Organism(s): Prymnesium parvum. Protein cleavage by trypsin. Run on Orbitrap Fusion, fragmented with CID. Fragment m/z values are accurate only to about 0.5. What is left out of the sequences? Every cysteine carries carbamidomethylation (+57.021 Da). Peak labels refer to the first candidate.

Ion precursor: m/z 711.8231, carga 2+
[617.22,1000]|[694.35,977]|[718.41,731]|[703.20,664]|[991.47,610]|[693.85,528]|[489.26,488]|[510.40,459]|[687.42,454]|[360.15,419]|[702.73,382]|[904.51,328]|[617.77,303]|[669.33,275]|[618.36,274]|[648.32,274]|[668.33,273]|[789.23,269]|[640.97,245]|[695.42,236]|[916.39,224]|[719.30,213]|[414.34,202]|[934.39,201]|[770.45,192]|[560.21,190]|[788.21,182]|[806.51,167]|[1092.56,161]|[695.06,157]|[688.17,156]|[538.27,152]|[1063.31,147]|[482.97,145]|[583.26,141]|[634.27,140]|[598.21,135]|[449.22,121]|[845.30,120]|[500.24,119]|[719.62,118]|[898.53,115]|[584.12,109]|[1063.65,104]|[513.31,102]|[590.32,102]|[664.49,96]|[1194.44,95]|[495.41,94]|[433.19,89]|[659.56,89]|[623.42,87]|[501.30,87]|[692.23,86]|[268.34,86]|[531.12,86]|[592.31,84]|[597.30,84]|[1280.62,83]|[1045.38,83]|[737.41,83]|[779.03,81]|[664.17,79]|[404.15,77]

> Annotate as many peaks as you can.
617.22 [y6], 718.41 [y7], 703.20 [precursor-H2O++], 991.47 [y10], 489.26 [y4], 360.15 [y3], 904.51 [y9], 789.23 [y8], 640.97 [y13++], 916.39 [b11-H2O], 719.30 [y7 M+1], 414.34 [b5-H2O], 934.39 [b11], 560.21 [y5], 806.51 [b9], 1092.56 [y11], 1063.31 [b12], 634.27 [b7], 845.30 [b10-H2O], 597.30 [y12++], 1280.62 [y13], 1045.38 [b12-H2O], 404.15 [a5]

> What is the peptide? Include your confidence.
AASTTSDATGAEGQR (99%)

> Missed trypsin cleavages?
Zero missed sites.